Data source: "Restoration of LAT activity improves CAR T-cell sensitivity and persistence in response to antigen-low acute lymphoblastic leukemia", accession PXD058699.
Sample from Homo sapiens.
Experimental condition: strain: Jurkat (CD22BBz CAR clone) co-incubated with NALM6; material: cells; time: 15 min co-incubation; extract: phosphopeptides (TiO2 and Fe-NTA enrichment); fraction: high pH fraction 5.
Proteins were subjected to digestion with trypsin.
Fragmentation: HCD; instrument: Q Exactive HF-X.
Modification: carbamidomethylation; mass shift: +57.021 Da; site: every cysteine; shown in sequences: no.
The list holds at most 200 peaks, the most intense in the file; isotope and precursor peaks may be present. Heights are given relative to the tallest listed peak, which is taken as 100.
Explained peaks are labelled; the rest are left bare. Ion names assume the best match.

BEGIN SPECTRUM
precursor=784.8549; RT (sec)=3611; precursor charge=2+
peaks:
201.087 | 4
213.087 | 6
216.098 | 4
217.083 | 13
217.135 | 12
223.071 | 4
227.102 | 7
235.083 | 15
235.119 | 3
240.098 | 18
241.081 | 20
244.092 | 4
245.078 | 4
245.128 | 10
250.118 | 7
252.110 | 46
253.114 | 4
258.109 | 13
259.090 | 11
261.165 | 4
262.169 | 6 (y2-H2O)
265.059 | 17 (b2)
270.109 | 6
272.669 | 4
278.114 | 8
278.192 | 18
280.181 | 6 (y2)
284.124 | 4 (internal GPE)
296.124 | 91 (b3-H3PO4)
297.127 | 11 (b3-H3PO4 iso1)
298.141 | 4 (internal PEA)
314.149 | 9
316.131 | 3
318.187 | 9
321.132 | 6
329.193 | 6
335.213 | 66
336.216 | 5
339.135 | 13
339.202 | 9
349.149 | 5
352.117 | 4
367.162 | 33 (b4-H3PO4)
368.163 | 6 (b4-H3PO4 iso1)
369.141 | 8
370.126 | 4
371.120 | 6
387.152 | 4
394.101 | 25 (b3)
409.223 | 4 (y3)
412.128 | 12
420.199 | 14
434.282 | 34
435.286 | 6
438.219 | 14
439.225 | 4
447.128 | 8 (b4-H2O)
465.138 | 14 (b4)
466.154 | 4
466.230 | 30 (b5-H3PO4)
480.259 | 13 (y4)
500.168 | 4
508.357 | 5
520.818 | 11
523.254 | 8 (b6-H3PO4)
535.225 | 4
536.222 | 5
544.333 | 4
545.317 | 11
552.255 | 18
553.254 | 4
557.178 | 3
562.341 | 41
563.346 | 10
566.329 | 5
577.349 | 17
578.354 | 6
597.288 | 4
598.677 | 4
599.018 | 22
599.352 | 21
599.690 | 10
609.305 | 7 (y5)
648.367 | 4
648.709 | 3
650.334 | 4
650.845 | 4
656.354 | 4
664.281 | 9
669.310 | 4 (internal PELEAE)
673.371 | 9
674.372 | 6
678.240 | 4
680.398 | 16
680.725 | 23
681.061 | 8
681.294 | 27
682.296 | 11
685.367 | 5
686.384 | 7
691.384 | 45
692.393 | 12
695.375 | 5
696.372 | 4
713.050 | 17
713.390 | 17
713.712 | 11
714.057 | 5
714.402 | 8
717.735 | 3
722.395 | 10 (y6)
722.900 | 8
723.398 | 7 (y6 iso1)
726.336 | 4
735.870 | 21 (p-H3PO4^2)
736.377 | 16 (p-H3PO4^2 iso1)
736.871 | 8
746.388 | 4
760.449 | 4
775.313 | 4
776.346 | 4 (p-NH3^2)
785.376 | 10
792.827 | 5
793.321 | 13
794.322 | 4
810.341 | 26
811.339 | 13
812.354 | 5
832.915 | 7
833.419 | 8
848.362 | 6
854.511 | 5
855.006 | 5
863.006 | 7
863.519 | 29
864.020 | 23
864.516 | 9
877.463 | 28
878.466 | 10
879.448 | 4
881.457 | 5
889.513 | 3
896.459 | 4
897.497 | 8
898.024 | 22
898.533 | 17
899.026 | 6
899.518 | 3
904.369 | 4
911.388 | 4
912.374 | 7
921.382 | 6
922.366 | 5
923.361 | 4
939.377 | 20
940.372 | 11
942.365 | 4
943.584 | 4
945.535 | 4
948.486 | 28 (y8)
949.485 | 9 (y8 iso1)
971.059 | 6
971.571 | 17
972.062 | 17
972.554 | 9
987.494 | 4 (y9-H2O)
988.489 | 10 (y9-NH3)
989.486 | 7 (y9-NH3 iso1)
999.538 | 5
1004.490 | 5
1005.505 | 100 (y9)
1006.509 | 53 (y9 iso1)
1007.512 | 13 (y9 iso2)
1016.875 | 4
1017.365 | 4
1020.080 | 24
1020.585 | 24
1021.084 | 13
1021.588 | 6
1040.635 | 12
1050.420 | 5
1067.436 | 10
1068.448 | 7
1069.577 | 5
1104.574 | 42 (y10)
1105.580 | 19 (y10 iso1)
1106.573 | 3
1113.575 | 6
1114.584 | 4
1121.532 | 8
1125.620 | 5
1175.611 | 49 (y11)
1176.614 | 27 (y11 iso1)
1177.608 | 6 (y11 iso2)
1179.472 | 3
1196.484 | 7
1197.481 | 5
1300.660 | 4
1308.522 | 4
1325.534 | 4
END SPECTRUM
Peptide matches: {"S[Phospho]PEAVGPELEAEEK[Label:2H(4)]": 0.99}
Molecular formula: C63H98[2H]4N15O29P
Theoretical neutral mass: 1567.6957 Da
Bonds covered: 10 of 13
Protein: PWWP domain-containing protein 2A (PWWP2A, Q96N64)
Residues: 81-94
Organism: Homo sapiens